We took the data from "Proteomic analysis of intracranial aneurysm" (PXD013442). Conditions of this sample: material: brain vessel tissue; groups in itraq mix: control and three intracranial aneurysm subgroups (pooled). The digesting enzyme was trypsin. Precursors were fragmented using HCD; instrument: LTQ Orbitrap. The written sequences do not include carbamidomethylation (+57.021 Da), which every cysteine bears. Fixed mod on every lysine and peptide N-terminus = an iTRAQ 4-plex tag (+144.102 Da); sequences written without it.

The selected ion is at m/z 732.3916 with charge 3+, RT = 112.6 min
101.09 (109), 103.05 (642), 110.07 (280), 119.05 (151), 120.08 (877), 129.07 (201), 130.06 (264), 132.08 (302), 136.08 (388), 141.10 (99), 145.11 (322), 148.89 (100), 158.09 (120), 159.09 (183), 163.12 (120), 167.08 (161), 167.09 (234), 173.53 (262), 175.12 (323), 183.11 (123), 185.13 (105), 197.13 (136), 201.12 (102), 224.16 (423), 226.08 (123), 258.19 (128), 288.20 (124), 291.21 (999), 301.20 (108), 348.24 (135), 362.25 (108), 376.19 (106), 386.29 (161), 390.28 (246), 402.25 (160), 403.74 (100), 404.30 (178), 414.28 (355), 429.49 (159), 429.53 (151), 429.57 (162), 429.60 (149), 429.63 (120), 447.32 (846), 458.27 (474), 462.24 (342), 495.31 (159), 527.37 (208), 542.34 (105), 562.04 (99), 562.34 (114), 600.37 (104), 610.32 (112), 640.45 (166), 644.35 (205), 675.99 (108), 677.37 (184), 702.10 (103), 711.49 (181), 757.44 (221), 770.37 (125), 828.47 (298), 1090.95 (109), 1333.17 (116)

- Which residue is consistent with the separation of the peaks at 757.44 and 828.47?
  A difference of 71.03 is observed; it matches alanine (A), residue mass 71.04.

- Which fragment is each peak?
  immonium Y: 136.08
cleaved tag: 145.11
y1-NH3: 158.09
immonium W: 159.09
y1: 175.12
y2 2+: 224.16
y2: 447.32
b3: 458.27
y3: 562.34
b4: 644.35
y4: 677.37
b5: 757.44
b6: 828.47

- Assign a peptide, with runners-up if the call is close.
  ALEWLALIYWDDDKR, 0.98

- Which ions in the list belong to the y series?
  y1, y2, y3 and y4.